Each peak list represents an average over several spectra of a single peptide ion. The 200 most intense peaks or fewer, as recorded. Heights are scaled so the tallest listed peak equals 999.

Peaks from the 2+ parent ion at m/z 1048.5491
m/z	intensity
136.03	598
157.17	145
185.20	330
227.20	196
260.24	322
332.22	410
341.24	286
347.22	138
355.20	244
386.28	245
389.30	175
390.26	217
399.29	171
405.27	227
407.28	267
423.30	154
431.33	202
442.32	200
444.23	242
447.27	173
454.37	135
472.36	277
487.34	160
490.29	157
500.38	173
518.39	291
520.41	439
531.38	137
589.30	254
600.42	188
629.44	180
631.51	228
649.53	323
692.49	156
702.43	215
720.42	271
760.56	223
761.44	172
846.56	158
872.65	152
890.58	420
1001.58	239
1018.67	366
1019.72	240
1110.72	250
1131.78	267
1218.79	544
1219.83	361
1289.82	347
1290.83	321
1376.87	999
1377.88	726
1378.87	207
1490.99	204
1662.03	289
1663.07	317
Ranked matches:
1) GYDVGDISASLQLQEFLIK (99%)
Mods: none
Chemical formula: C95H150N22O31
Explained intensity: 57%
Backbone bonds with an ion: 10 of 18
Residues the ladder does not order: G1-V4, G5-I7, L13-Q14, F16-L17, I18-K19
Ions assigned: [(136.03, "Imm-Y"), (260.24, "y2+"), (407.28, "a4+"), (520.41, "y4+"), (589.30, "b6-H2O+"), (631.51, "y5-H2O+"), (649.53, "y5+"), (692.49, "a7+"), (702.43, "b7-H2O+"), (720.42, "b7+"), (760.56, "y6-NH3+"), (890.58, "y7+"), (1001.58, "y8-NH3+"), (1018.67, "y8+"), (1019.72, "y8+ M+1"), (1131.78, "y9+"), (1218.79, "y10+"), (1219.83, "y10+ M+1"), (1289.82, "y11+"), (1290.83, "y11+ M+1"), (1376.87, "y12+"), (1377.88, "y12+ M+1"), (1662.03, "y15+"), (1663.07, "y15+ M+1")]

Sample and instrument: Origin (species): Zea mays. MS/MS fragmentation: HCD. Fragment tolerance: 0.5 m/z.